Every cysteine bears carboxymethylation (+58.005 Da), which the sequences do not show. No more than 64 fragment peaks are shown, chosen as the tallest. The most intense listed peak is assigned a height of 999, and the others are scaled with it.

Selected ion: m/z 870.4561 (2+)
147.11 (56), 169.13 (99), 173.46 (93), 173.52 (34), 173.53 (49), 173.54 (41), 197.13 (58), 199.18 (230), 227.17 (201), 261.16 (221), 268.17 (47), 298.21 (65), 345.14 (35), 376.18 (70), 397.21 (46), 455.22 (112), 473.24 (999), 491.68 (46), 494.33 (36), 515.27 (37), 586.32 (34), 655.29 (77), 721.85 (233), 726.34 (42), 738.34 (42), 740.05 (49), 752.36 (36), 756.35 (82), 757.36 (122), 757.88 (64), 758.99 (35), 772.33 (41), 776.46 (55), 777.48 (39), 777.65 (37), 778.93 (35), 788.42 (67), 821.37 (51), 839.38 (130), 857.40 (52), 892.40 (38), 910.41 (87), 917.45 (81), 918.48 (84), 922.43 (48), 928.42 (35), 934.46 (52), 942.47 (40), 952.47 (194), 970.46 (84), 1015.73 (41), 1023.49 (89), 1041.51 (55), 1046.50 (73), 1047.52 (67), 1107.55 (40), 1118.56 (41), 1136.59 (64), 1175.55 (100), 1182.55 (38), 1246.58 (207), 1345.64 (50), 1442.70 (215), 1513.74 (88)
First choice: LIAPVAEEETTIPN(+0.98)NK, probable
PTMs: deamidation on N14 | Cleavages seen: 13 of 15 | Precursor neutral mass: 1738.898 Da | Order not fixed by the main ion series: none
Fragment ions:
- y1+, 147.11
- internal PV-CO, 169.13
- internal PV, 197.13
- a2+, 199.18
- b2+, 227.17
- y2+, 261.16
- internal APV, 268.17
- b3+, 298.21
- y3+, 376.18
- internal PVAE, 397.21
- y4-H2O+, 455.22
- y4+, 473.24
- b5+, 494.33
- y5+, 586.32
- internal PVAEEE, 655.29
- y13++, 721.85
- y14++, 757.36
- y7+, 788.42
- y8+, 917.45
- y9+, 1046.50
- b11-H2O+, 1136.59
- y10+, 1175.55
- y11+, 1246.58
- y12+, 1345.64
- y13+, 1442.70
- y14+, 1513.74

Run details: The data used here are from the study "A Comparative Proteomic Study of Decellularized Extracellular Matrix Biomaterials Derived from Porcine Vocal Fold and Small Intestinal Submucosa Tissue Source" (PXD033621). Sample species: Sus scrofa. The study compares the proteomes of decellularized extracellular matrix (dECM) biomaterials from two porcine tissue sources. Native vocal fold tissue, vocal fold dECM, and a commercial small intestinal submucosa dECM were each analysed in six runs. Experimental condition: material: vocal fold; treatment: native (not decellularized). Protein cleavage by trypsin. The instrument in this experiment was Orbitrap Fusion.